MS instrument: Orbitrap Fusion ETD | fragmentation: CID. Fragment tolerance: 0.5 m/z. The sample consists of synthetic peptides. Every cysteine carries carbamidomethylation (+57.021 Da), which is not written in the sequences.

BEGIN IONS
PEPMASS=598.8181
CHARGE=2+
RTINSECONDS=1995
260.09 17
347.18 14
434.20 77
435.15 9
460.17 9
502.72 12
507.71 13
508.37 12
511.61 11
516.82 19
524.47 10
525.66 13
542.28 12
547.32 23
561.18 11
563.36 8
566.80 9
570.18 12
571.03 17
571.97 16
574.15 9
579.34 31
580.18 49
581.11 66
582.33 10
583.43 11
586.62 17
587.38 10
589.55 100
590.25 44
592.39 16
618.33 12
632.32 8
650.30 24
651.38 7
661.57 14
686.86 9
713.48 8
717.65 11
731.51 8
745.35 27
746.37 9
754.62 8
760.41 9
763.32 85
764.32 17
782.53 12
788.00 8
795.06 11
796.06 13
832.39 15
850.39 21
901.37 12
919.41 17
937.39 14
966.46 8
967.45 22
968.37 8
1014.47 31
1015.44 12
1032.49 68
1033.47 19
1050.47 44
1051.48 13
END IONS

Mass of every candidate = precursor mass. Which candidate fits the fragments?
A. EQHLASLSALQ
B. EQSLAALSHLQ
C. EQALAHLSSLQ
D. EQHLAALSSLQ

Answer D: EQHLAALSSLQ. In terms of matched b and y ions, the counts are 8 for A, 5 for B, 11 for C and 13 for D.

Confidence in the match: near certain
Fragment annotation: 260.09 -> y(2)+ +LQ; 347.18 -> y(3)+ +S; 434.20 -> y(4)+ +S; 547.32 -> y(5)+ +L; 618.33 -> y(6)+ +A; 579.34 -> b(5)+; 650.30 -> b(6)+ +A; 763.32 -> b(7)+ +L; 850.39 -> b(8)+ +S; 937.39 -> b(9)+ +S; 1050.47 -> b(10)+ +L; 561.18 -> b(5)-H2O+; 632.32 -> b(6)-H2O+; 745.35 -> b(7)-H2O+; 832.39 -> b(8)-H2O+; 919.41 -> b(9)-H2O+; 1032.49 -> b(10)-H2O+; 589.55 -> parent-H2O++; 435.15 -> y(4)+ iso1; 651.38 -> b(6)+ iso1; 764.32 -> b(7)+ iso1; 1051.48 -> b(10)+ iso1